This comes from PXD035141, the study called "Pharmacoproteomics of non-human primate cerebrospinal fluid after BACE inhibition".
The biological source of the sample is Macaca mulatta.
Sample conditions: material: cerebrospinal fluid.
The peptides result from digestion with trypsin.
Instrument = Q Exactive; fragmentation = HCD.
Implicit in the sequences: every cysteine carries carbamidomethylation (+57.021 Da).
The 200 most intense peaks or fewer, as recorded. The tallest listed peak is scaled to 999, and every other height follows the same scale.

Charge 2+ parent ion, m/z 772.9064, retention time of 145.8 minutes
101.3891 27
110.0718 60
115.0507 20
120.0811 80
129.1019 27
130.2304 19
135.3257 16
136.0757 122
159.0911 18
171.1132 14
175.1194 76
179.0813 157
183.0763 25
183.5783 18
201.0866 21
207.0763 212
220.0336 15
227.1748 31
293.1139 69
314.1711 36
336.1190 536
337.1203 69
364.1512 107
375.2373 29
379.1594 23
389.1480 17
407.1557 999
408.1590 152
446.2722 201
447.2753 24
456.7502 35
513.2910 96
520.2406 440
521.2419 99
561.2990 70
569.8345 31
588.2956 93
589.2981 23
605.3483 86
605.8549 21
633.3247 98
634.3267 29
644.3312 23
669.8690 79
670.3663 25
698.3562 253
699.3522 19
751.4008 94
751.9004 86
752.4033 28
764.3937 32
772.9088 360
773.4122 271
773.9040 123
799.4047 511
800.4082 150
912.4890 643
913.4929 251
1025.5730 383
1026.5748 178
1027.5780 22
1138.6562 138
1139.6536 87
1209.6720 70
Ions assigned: Imm-H at 110.0718; Imm-Y at 136.0757; y1 at 175.1194; a1 at 179.0813; internal-EA-H2O at 183.0763; internal-EA at 201.0866; b1 at 207.0763; internal-LI at 227.1748; internal-EAL at 314.1711; b2 at 336.1190; b2 isotope at 337.1203; y3 at 375.2373; a3 at 379.1594; b3-H2O at 389.1480; b3 at 407.1557; b3 isotope at 408.1590; y4 at 446.2722; y4 isotope at 447.2753; y8^2 at 456.7502; y9^2 at 513.2910; b4 at 520.2406; b4 isotope at 521.2419; y5 at 561.2990; y10^2 at 569.8345; y11^2 at 605.3483; y11^2 isotope at 605.8549; b5 at 633.3247; b5 isotope at 634.3267; y12^2 at 669.8690; y12^2 isotope at 670.3663; y6 at 698.3562; precursor-NH3^2 at 764.3937; precursor^2 at 772.9088; precursor^2 isotope at 773.4122; y7 at 799.4047; y7 isotope at 800.4082; y8 at 912.4890; y8 isotope at 913.4929; y9 at 1025.5730; y9 isotope at 1026.5748; y9 2nd isotope at 1027.5780; y10 at 1138.6562; y10 isotope at 1139.6536
ID: (+43.01)-YEALILTHDASIR (good, 90%)
Formula: C68H109N19O22 | Calculated mass: 1543.7995 Da | Precursor mass error: -0.8 ppm | Share of listed intensity explained: 88% | Bonds covered: 11 of 12 | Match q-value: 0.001 | Neutral mass: 1543.798 Da